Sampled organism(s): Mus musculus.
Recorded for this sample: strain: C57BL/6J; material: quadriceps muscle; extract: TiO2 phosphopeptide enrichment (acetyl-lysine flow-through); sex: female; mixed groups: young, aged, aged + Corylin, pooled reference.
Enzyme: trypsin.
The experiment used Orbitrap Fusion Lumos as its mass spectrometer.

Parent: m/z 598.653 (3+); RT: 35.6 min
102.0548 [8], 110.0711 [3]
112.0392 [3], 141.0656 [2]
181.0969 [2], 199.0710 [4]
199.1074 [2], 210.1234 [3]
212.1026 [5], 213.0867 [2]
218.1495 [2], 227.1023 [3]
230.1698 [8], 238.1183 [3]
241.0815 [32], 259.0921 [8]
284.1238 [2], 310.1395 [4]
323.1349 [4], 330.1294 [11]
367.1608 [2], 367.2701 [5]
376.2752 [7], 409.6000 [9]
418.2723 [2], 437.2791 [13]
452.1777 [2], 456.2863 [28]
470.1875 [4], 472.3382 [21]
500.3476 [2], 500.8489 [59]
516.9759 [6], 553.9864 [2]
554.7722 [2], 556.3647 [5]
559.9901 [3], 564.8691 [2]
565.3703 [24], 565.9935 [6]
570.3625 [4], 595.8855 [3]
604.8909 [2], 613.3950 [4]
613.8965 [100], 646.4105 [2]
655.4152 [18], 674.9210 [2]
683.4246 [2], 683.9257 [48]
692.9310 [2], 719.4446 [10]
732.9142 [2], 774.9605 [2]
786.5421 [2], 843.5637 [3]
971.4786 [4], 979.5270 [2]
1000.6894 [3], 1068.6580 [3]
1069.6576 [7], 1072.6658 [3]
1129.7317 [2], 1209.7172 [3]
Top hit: (ac)-SEAGT(ph)PEGPIK(tmt)K(tmt)
Reliability: very high, 99%
Alternative assignments: none found
Modified residues: acetylation on the N-terminus, phosphorylation on T5, a TMT 6/10/11-plex tag on K11 and a TMT 6/10/11-plex tag on K12 | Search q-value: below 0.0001 | Protein: Musculoskeletal embryonic nuclear protein 1 (Mustn1, Q99JI1) | Protein positions: 2-13 | Taxon: Mus musculus | Precursor neutral mass: 1792.937 Da | Order taken from the database: S1-E2, G4-T5, P9-I10
Assignments: 376.28 y1; 367.27 y2^2+; 472.34 y4^2+; 1000.69 y5; 500.85 y5^2+; 1129.73 y6; 565.37 y6^2+; 613.90 y7^2+; 732.91 y9^2+; 259.09 b2; 330.13 b3; 556.36 y6-H2O^2+; 604.89 y7-H2O^2+; 655.42 y8-H3PO4^2+; 683.93 y9-H3PO4^2+; 719.44 y10-H3PO4^2+; 241.08 b2-H2O; 470.19 b5-H3PO4; 102.05 a1; 565.99 prec-H3PO4^3+; 199.11 internal-PE-CO; 227.10 internal-PE; 284.12 internal-PEG; 230.17 whole tag